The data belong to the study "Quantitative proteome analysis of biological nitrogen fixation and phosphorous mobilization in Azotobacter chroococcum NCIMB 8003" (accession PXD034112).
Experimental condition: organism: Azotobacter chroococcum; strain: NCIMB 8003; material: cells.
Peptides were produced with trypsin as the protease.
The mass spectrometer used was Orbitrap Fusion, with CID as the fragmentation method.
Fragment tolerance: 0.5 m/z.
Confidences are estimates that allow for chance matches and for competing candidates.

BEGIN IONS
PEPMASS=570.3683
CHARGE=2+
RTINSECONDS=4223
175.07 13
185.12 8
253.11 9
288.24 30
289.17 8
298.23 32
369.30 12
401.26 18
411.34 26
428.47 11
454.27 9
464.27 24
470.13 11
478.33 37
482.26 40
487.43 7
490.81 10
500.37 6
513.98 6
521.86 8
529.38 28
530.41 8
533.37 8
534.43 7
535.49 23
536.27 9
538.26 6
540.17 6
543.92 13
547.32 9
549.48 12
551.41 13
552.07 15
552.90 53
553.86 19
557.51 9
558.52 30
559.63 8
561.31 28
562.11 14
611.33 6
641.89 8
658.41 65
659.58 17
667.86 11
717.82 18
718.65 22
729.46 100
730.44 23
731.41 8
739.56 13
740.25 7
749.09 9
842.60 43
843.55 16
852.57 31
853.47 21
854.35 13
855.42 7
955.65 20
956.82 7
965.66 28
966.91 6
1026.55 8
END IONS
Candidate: LALLAEQLLR
Conf.: very high, 99%
Molecular formula: C52H94N14O14; Precursor error: +12.8 ppm; Share of listed intensity explained: 60%; Neutral mass: 1138.722 Da
Peak assignments: 729.46 y6; 658.41 y5; 842.60 y7; 482.26 b5; 478.33 y8^2; 298.23 b3; 852.57 b8; 288.24 y2; 965.66 b9; 561.31 prec-H2O^2; 529.38 y4; 411.34 b4; 464.27 b5-H2O; 730.44 y6+i; 853.47 b8+i; 955.65 y8; 401.26 y3; 659.58 y5+i; 843.55 y7+i; 739.56 b7; 175.07 y1; 530.41 y4+i; 1026.55 y9; 185.12 b2; 956.82 y8+i; 513.98 y9^2; 611.33 b6